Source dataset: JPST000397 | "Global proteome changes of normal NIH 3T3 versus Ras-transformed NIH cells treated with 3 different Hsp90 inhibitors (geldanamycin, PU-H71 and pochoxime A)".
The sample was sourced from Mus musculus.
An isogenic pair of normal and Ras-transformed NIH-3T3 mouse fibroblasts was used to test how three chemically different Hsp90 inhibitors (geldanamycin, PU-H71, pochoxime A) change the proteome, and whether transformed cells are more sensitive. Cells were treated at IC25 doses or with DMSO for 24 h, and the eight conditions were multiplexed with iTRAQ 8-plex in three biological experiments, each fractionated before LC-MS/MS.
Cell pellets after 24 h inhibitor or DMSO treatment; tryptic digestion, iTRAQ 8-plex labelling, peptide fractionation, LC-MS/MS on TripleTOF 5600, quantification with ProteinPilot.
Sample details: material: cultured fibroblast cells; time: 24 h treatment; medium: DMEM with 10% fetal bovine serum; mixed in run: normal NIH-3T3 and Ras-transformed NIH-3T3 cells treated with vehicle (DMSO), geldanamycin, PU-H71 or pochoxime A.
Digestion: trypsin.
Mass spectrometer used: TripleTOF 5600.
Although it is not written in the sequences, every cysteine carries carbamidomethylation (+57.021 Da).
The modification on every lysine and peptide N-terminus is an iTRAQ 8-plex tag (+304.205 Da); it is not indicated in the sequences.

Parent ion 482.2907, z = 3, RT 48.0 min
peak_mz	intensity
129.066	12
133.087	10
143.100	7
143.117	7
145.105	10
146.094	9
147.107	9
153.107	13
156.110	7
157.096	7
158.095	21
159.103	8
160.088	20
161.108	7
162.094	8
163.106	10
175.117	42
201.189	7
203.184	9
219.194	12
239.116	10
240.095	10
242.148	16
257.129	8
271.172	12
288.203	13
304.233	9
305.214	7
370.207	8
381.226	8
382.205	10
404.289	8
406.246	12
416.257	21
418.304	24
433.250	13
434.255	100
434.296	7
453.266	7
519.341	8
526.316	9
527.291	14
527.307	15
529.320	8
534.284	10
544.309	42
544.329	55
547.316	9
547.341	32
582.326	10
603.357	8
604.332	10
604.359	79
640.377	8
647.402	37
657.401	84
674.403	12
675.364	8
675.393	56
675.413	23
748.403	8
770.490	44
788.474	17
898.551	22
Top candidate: EIGALLQQLR, probability 90%
Monoisotopic mass: 1443.8716 Da; Error: -14.8 ppm; Matched intensity: 61%; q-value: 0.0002; Species: Mus musculus; Residues whose order the peaks leave open: none
Peak labels: y1 (175.117); y2 (288.203); y3 (416.257); y4 (544.329); y5 (657.401); y6 (770.490); y8 (898.551); b1 (434.255); b2 (547.341); b3 (604.359); b4 (675.393); b5 (788.474); y1-17 (158.095); y2-17 (271.172); y4-17 (527.291); y5-17 (640.377); b2-18 (529.320); a2 (519.341); a4 (647.402); int. GA (129.066); int. LQ (242.148); int. LQQ (370.207); intact tag (305.214)